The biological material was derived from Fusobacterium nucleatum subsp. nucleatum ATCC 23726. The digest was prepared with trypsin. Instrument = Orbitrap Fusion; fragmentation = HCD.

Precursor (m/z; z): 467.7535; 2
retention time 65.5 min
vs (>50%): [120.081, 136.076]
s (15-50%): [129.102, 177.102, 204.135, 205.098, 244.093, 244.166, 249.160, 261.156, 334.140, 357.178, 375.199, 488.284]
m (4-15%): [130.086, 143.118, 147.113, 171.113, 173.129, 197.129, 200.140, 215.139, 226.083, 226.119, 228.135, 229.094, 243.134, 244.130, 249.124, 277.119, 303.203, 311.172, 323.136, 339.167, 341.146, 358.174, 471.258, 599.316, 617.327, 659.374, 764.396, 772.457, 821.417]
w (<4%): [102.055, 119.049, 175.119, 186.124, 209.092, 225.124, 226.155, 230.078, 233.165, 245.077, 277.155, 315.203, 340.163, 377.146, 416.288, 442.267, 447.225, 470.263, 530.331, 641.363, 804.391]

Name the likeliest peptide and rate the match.
LGFEINNK
Probability: 99%

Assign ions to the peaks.
y1+ = 147.11 | y2+ = 261.16 | y3+ = 375.20 | y4+ = 488.28 | y5+ = 617.33 | y6+ = 764.40 | y7+ = 821.42 | b2+ = 171.11 | b4+ = 447.23 | y1-H2O+ = 129.10 | y1-NH3+ = 130.09 | y2-NH3+ = 244.13 | y3-NH3+ = 358.17 | y4-NH3+ = 471.26 | y5-H2O+ = 599.32 | y7-NH3+ = 804.39 | a2+ = 143.12 | internal-GFE = 334.14 | internal-EIN-H2O = 339.17 | internal-EIN = 357.18 | immonium E = 102.06 | immonium F = 120.08

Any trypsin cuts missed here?
None.

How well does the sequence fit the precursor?
Theoretical m/z 467.7533; mass error +0.5 ppm.